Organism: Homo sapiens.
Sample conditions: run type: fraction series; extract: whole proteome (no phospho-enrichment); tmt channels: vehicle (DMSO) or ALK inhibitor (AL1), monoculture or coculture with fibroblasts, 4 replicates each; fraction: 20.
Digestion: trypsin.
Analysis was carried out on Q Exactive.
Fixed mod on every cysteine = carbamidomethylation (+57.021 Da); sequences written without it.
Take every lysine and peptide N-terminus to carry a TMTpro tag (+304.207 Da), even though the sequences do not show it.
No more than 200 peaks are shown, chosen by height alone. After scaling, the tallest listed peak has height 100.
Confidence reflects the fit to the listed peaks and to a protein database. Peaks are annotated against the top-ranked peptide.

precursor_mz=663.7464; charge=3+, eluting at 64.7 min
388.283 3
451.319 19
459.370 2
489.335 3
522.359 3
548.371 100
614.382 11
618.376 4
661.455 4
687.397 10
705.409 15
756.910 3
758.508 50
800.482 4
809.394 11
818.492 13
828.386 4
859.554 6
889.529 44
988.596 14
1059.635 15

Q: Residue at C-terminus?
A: Residue: lysine (K).

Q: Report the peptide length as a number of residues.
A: Its length is 14 residues.

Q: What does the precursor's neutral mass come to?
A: 1988.217 Da, where the mass equals 3 times (m/z − 1.00728).

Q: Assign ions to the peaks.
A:
y1 +K: 451.32
y2 +P: 548.37
y3 +I: 661.46
y4 +P: 758.51
y5 +T: 859.55
b2 +AI: 489.34
b3 +E: 618.38
b4 +S: 705.41
b5 +I: 818.49
b6 +A: 889.53
b7 +V: 988.60
b8 +A: 1059.64
b4-H2O: 687.40
b5-H2O: 800.48

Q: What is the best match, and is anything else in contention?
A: AIESIAVAATPIPK
Estimated probability: 99%

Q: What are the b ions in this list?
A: b2, b3, b4, b5, b6, b7 and b8.

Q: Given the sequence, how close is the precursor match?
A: The calculated value is m/z 663.7462, and the resulting error is +0.3 ppm.

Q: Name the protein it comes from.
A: Dipeptidyl peptidase 1 (CTSC, P53634), residues 449 to 462.